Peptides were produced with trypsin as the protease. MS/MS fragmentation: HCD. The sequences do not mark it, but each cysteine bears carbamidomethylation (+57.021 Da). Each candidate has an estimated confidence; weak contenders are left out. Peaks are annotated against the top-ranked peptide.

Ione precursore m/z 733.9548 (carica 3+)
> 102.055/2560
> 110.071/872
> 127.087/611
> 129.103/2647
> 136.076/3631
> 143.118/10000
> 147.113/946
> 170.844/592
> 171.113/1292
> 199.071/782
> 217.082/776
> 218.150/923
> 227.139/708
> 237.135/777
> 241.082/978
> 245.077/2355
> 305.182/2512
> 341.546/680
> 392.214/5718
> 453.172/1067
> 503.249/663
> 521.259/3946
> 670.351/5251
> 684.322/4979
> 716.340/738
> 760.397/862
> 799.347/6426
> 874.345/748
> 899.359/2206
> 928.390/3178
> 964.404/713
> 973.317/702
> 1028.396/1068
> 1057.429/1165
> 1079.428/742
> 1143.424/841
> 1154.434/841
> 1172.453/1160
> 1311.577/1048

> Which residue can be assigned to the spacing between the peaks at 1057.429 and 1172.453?
Gap 115.024: aspartate (D), residue mass 115.027.

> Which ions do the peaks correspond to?
147.113  y1
218.150  y2
305.182  y3
392.214  y4
521.259  y5
684.322  y6
799.347  y7
928.390  y8
1057.429  y9
1172.453  y10
171.113  b2
899.359  b8
1028.396  b9
1143.424  b10
129.103  y1-H2O
503.249  y5-H2O
964.404  b9-CH4SO
1079.428  b10-CH4SO
143.118  a2
199.071  ES-H2O internal
217.082  ES internal
245.077  ED internal
453.172  GEHE internal
102.055  E immonium
110.071  H immonium
136.076  Y immonium

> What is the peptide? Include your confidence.
1. GLGEHEM(ox)EEDEEDYESSAK 0.99